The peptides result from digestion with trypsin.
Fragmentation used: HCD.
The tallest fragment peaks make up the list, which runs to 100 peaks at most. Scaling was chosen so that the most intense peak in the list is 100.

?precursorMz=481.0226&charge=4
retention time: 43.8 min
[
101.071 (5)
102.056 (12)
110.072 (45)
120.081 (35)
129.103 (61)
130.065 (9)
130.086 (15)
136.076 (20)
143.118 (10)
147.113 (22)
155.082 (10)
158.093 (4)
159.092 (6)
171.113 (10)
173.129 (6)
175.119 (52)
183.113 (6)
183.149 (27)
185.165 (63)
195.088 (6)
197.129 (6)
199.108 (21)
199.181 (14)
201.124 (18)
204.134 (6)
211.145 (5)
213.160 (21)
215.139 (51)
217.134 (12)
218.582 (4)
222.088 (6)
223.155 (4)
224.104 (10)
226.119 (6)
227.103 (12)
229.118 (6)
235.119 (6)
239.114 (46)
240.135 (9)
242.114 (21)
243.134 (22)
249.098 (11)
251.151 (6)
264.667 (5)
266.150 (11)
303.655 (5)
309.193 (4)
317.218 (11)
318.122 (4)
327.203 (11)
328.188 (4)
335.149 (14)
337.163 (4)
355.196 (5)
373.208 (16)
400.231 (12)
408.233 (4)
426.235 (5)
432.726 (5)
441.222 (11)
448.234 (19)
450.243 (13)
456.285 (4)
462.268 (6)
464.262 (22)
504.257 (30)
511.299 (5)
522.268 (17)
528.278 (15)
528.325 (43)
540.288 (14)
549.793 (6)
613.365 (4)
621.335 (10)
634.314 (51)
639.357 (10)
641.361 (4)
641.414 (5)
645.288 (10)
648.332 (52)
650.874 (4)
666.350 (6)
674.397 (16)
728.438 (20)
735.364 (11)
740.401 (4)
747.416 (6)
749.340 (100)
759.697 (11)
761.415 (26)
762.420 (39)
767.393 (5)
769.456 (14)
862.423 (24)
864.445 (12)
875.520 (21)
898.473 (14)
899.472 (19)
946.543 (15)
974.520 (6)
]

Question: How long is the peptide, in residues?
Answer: Length: 18 residues.

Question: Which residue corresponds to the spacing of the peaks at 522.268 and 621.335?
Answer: Gap: 99.067 | Match: valine (V) | Residue mass: 99.068

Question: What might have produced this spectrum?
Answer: THPSVVPGSIAFSLPQRK
How sure: firm, 99%
Other possibilities: none in contention

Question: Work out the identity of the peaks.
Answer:
- immonium Q, 101.07
- immonium H, 110.07
- immonium F, 120.08
- y1-H2O, 129.10
- y1-NH3, 130.09
- y1, 147.11
- internal PGS-H2O, 224.10
- b2, 239.11
- internal PGS, 242.11
- y4 2+, 264.67
- internal PGSI, 355.20
- internal SLPQ, 426.24
- b5-H2O, 504.26
- y4-NH3, 511.30
- b5, 522.27
- y4, 528.33
- b6, 621.34
- y5, 641.41
- y12 2+, 650.87
- y6, 728.44
- y8, 946.54

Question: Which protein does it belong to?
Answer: Vesicle-fusing ATPase (NSF, P46459, Homo sapiens), residues 51 to 68.

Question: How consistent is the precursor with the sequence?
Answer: A theoretical m/z of 481.0218 puts the error at +1.6 ppm.